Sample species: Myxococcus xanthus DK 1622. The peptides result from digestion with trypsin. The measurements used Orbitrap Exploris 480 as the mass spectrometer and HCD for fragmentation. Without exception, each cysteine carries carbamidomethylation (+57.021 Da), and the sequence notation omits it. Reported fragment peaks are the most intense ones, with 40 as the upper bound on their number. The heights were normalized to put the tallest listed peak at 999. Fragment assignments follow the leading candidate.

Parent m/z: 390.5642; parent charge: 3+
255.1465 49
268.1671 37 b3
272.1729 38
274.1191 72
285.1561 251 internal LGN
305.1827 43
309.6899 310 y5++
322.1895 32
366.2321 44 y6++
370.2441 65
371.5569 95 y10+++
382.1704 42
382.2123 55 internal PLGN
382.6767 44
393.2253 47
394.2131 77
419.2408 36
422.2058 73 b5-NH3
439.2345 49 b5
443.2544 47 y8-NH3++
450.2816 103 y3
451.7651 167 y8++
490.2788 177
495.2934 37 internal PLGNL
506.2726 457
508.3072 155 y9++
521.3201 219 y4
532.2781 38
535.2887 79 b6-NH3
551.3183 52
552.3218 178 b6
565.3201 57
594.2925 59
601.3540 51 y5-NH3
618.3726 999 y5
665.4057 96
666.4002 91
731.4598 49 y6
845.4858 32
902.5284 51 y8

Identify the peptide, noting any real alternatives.
GPLGNLPAFRK [99%]